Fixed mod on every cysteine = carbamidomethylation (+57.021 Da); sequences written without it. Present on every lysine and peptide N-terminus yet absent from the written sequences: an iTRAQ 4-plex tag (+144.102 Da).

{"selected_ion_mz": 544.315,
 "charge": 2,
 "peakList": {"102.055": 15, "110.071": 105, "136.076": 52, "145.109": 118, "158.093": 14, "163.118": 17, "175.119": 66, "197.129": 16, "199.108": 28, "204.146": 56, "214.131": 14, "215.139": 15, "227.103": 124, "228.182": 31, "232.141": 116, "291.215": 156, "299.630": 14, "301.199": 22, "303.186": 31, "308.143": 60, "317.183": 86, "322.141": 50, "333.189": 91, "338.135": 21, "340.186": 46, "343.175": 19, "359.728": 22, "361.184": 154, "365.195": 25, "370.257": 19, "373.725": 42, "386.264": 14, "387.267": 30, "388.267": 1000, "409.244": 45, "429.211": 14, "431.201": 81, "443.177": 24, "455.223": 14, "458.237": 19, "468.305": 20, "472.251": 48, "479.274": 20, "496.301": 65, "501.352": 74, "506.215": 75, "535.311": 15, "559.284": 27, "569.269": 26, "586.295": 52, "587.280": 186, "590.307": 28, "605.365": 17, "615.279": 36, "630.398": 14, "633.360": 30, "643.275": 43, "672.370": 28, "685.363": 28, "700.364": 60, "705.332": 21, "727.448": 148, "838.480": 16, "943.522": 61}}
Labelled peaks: [(102.055, "imm E"), (145.109, "intact tag"), (199.108, "int PE-CO"), (204.146, "a1+"), (227.103, "int PE"), (232.141, "b1+"), (291.215, "y1+"), (333.189, "a2+"), (340.186, "int ELP"), (343.175, "b2-H2O+"), (361.184, "b2+"), (370.257, "y2-H2O+"), (388.267, "y2+"), (535.311, "p-H2O++"), (672.370, "a5+"), (700.364, "b5+"), (727.448, "y5+"), (838.480, "y6-H2O+")]
Sequences that fit: {"SELPEPK": "45%", "SEPLEPK": "25%"}
These differ by one swap of neighbours.
Measured neutral mass: 1086.615 Da

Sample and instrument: The sample was taken from Mus musculus. Enzyme used for proteolysis: trypsin. The instrument in this experiment was Q Exactive.